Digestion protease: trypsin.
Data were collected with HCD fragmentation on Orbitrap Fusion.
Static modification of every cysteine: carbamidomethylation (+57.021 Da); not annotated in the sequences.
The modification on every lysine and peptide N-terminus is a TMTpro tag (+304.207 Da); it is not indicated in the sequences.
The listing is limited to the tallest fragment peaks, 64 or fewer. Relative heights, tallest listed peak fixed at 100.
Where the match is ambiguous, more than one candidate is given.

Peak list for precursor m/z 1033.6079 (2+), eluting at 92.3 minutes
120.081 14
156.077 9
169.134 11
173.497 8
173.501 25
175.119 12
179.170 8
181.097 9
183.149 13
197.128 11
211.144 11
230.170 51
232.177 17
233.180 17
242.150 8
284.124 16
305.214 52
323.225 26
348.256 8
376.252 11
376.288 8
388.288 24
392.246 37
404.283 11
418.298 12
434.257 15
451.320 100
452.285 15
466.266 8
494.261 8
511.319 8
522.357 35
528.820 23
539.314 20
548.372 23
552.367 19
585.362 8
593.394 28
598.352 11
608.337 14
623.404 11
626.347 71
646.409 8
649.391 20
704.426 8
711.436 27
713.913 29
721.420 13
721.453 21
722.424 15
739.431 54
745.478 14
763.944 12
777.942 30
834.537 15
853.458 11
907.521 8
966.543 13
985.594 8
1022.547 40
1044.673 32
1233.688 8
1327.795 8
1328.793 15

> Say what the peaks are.
451.320 y1, 522.357 y2, 593.394 y3, 721.453 y4, 834.537 y5, 1044.673 y7, 1327.795 y10, 392.246 b1, 539.314 b2, 626.347 b3, 739.431 b4, 907.521 b6, 1022.547 b7, 704.426 y4-NH3, 608.337 b3-H2O, 721.420 b4-H2O, 511.319 a2, 598.352 a3, 711.436 a4, 183.149 internal-LP-CO, 211.144 internal-LP, 242.150 internal-LQ, 284.124 internal-PAD, 452.285 internal-PILQ, 494.261 internal-PADPI, 120.081 F immonium, 305.214 tag ion

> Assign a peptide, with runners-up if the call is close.
SFSLPADPILQAAK, 0.99

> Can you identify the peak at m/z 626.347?
Peak at m/z 626.347, assigned b3: the first 3 residues (SFS), charge 1+.

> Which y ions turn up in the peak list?
y1, y2, y3, y4, y5, y7 and y10.

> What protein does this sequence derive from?
Protein phosphatase 1, regulatory subunit 3G (Ppp1r3g, A0ABK0LMU7), residues 79 to 92.